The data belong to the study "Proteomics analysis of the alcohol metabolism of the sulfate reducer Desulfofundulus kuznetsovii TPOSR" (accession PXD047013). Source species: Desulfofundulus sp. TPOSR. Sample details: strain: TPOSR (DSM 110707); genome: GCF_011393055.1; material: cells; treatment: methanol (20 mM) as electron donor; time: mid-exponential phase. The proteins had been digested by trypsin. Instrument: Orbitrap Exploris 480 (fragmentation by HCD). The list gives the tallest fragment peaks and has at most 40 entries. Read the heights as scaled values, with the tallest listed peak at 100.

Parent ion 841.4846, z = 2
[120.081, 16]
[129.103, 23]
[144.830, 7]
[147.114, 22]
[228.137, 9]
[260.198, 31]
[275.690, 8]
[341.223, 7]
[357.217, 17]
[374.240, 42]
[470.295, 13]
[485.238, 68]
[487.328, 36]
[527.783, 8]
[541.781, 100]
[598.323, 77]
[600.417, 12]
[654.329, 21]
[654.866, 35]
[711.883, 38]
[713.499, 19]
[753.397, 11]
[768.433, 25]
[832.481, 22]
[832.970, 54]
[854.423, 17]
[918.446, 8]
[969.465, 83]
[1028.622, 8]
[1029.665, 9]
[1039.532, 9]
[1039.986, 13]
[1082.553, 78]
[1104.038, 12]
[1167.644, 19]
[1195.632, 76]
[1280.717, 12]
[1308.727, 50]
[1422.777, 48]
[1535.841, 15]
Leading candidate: PGVREDVTDIILNLK
Match confidence: confident
Formula: C74H128N20O24
Calculated monoisotopic mass: 1680.9410 Da
Precursor neutral mass: 1680.955 Da
Peptide ends: one end was not made by the enzyme
Stretches of unproven order: P1-D6
Assignments:
m/z 147.114: y1 +K
m/z 260.198: y2 +L
m/z 374.240: y3 +N
m/z 487.328: y4 +L
m/z 600.417: y5 +I
m/z 713.499: y6 +I
m/z 1028.622: y9 +VTD
m/z 654.329: b6
m/z 753.397: b7 +V
m/z 854.423: b8 +T
m/z 969.465: b9 +D
m/z 485.238: b9 2+
m/z 1082.553: b10 +I
m/z 541.781: b10 2+
m/z 1195.632: b11 +I
m/z 598.323: b11 2+
m/z 1308.727: b12 +L
m/z 654.866: b12 2+
m/z 1422.777: b13 +N
m/z 711.883: b13 2+
m/z 1535.841: b14 +L
m/z 768.433: b14 2+
m/z 129.103: y1-H2O
m/z 357.217: y3-NH3
m/z 470.295: y4-NH3
m/z 1167.644: a11
m/z 832.481: precursor-H2O 2+
m/z 832.970: precursor-NH3 2+
m/z 228.137: internal LN
m/z 341.223: internal ILN